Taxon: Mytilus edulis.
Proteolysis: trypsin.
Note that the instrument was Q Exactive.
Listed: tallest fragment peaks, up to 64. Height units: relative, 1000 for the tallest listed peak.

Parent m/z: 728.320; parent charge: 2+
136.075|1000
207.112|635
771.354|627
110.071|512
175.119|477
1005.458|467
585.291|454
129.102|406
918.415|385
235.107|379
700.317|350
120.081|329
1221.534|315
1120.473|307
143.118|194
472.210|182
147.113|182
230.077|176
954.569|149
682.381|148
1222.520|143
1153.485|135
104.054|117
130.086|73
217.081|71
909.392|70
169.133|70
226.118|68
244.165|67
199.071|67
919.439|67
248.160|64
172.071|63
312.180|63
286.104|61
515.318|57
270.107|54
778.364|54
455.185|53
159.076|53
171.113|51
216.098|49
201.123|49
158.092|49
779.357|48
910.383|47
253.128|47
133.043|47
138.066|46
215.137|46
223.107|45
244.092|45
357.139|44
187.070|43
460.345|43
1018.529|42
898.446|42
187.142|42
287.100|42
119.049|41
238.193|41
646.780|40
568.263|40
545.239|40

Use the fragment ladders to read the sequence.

For the precursor at m/z 728.320 in charge state 2+, the neutral mass is 1454.625 Da.

y-ion ladder, read starting at the C-terminus, from H2O plus a proton (19.018):
y1 175.119: +156.101 = R
y2 312.180: +137.061 = H
y3 472.210: +160.030 = C(+57.02)
y4 585.291: +113.081 = L/I
y5 700.317: +115.026 = D
y6 771.354: +71.037 = A
y7 918.415: +147.061 = F
y8 1005.458: +87.043 = S
y9 1120.473: +115.015 = D
y10 1221.534: +101.061 = T
Subtracting the last y ion from MH+: 234.10 = possibly A + Y, or F + S, or H + P

So far the sequence reads <gap 234.10>TDSFADLC(cam)HR, with masses in place of the unread parts. L stands for leucine or isoleucine, which have the same mass.

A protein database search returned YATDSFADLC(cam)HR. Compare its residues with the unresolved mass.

234.10: YA, 234.100 by calculation
The whole peptide comes to 1454.625 Da, against 1454.625 measured.

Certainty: 0.99
Matched peaks:
110.071,H immonium
120.081,F immonium
133.043,C(cam) immonium
136.075,Y immonium
158.092,y1-NH3
159.076,int. AD-CO
175.119,y1
187.070,int. AD
199.071,int. TD-H2O
207.112,a2
217.081,int. TD
235.107,b2
312.180,y2
455.185,y3-NH3
472.210,y3
568.263,y4-NH3
585.291,y4
646.780,y11^2
700.317,y5
771.354,y6
918.415,y7
1005.458,y8
1120.473,y9
1221.534,y10